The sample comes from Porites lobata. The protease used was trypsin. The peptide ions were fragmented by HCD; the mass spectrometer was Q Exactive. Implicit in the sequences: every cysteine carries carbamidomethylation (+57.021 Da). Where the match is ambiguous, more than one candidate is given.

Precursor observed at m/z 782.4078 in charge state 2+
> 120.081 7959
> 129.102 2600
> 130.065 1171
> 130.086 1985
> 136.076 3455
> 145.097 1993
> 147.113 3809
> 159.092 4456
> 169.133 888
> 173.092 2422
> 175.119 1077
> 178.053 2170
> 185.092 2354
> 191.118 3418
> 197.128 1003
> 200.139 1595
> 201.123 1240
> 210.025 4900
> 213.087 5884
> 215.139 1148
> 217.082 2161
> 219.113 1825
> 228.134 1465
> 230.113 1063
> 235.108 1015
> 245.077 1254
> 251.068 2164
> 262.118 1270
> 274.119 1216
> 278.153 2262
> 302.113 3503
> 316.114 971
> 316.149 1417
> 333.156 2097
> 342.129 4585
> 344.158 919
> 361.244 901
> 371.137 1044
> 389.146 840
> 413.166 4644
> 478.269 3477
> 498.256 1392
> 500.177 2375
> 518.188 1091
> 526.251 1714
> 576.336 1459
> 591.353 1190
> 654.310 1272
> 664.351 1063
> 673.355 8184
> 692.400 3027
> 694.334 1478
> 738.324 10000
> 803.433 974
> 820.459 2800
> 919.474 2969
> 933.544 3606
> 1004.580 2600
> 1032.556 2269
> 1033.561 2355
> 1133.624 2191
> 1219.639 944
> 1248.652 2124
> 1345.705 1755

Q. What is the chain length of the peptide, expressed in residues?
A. It has 14 residues.

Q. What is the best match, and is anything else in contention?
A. FAPDEALQTISLMK (firm)

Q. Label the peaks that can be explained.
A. 147.113 is y1, 278.153 is y2, 478.269 is y4, 591.353 is y5, 692.400 is y6, 820.459 is y7, 933.544 is y8, 1004.580 is y9, 1133.624 is y10, 1248.652 is y11, 1345.705 is y12, 673.355 is y12++, 219.113 is b2, 129.102 is y1-H2O, 130.086 is y1-NH3, 803.433 is y7-NH3, 664.351 is y12-H2O++, 191.118 is a2, 316.114 is internal DEA, 342.129 is internal PDE, 413.166 is internal APDE, 526.251 is internal PDEAL, 654.310 is internal PDEALQ, 120.081 is F immonium

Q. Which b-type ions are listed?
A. b2.

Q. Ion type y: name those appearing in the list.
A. y1, y2, y4, y5, y6, y7, y8, y9, y10, y11 and y12.